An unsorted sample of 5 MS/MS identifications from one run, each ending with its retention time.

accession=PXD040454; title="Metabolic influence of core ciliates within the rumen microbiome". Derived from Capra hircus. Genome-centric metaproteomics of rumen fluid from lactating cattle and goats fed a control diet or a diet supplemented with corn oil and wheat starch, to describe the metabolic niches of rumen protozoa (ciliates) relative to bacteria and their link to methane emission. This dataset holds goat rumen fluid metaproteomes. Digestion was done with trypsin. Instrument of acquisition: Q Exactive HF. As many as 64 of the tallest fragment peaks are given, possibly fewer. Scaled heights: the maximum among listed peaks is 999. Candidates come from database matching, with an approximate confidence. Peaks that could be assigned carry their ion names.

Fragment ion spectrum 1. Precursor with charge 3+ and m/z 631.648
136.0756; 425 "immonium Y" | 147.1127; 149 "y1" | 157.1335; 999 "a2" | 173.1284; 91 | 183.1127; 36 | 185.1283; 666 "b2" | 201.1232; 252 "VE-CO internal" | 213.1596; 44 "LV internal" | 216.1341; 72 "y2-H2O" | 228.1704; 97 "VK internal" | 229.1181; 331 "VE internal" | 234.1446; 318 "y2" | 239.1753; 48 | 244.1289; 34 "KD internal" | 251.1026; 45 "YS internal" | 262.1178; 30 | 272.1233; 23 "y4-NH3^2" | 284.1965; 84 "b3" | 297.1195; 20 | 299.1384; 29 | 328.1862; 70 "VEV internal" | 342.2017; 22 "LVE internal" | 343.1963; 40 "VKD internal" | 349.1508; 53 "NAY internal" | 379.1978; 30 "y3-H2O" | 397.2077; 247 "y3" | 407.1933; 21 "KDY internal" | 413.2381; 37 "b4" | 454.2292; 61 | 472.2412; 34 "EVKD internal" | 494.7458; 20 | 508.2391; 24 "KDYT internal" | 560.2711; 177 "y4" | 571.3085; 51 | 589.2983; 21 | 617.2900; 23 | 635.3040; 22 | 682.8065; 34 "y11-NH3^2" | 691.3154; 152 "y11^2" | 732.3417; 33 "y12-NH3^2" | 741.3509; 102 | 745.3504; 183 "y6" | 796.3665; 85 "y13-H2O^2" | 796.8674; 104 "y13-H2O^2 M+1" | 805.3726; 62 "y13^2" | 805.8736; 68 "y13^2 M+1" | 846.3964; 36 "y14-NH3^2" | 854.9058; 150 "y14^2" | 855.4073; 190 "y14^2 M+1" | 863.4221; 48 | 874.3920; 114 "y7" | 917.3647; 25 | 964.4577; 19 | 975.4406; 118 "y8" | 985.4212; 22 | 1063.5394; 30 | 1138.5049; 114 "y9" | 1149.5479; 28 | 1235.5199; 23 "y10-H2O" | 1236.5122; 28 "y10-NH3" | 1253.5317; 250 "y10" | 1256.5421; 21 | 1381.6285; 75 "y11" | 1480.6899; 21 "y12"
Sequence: ALVEVKDYTENAYYSK
Conf.: 99%
RT: 36.1 min

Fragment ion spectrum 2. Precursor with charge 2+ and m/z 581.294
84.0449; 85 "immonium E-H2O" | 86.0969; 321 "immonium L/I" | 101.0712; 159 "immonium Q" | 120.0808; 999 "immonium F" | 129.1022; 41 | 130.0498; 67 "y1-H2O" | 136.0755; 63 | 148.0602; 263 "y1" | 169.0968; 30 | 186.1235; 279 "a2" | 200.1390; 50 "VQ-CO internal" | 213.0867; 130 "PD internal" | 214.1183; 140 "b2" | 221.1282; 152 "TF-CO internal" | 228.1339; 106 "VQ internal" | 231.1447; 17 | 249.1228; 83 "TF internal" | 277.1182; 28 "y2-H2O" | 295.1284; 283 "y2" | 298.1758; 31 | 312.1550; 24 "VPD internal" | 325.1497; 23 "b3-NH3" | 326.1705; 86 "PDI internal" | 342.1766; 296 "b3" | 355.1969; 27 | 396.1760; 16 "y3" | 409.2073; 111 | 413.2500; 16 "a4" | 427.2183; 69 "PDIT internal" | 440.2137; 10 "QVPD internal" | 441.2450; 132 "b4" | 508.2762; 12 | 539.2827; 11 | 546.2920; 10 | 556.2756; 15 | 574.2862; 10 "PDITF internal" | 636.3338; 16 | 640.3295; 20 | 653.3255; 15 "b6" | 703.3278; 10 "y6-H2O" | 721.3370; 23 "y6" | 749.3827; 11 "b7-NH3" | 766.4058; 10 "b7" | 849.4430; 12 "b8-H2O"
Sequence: NVQVPDITFE
Conf.: 99%
RT: 67.4 min

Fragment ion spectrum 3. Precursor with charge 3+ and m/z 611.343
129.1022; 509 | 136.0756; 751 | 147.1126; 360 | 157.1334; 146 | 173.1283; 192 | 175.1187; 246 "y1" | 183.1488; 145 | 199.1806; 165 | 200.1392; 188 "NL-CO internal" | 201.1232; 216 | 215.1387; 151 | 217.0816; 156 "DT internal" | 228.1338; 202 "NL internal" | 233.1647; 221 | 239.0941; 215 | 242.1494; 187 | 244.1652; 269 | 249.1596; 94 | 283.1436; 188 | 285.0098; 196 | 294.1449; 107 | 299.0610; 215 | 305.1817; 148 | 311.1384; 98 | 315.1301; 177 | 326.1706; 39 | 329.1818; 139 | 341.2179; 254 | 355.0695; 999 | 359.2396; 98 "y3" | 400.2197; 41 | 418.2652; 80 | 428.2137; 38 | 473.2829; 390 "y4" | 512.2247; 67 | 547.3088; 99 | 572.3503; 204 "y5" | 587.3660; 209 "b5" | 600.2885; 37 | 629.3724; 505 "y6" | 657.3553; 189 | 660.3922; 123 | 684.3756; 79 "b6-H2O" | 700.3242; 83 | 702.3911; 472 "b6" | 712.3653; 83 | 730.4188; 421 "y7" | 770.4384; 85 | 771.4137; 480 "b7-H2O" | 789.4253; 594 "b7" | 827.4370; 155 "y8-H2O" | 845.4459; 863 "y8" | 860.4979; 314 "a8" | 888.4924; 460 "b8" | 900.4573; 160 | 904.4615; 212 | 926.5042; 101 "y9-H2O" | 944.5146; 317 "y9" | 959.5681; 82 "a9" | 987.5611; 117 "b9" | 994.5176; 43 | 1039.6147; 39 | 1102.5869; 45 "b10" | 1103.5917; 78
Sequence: RFGLLN[Deamidated]SVVDTGVNLAR
Conf.: 99%
RT: 60.4 min

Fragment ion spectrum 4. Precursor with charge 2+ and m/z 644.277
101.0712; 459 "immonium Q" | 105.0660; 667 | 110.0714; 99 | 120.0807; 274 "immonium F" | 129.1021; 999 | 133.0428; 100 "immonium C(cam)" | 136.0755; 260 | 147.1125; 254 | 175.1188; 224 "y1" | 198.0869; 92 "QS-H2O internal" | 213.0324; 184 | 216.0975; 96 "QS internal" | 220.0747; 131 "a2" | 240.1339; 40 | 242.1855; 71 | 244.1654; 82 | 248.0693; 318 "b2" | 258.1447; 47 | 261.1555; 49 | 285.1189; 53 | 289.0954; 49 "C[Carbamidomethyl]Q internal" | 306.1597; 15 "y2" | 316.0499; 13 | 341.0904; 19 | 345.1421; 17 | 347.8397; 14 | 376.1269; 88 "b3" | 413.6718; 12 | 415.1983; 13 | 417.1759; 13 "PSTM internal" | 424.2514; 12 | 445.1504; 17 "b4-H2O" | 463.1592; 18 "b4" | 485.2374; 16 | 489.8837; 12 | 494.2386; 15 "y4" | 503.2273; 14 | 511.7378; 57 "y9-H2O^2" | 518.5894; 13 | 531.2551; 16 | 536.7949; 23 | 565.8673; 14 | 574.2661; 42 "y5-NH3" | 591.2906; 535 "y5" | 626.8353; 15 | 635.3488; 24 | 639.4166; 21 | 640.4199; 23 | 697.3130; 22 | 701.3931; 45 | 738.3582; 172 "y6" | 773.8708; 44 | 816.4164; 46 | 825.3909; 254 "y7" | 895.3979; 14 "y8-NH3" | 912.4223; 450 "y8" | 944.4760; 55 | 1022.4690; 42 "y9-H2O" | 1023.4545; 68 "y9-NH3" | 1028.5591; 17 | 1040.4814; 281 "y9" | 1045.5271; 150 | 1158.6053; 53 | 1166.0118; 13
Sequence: SC[Carbamidomethyl]QSSFPSTMR
Conf.: 99%
RT: 22.1 min

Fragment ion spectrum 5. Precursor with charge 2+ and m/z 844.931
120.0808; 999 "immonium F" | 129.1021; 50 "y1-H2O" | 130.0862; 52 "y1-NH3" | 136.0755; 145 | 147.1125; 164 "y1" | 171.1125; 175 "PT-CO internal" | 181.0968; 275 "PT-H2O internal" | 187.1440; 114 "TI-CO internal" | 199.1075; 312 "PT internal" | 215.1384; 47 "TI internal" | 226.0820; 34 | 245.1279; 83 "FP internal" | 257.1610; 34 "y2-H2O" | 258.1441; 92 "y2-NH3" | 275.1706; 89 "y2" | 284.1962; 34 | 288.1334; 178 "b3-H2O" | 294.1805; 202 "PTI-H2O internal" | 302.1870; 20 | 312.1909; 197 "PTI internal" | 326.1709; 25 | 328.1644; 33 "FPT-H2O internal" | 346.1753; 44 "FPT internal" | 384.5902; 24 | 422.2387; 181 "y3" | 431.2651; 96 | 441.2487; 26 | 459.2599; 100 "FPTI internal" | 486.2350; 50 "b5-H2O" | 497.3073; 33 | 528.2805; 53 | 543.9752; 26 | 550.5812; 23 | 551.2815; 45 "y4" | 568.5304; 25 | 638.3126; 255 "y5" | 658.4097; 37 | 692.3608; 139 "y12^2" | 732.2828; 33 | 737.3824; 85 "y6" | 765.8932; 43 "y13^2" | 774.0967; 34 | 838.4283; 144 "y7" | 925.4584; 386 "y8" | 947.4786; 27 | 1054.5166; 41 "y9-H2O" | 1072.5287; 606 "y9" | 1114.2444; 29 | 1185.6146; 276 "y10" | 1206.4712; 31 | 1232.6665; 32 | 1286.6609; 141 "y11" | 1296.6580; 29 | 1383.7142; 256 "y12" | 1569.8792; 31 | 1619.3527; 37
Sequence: ASFPTIFSTVSEFQK
Conf.: 99%
RT: 72.0 min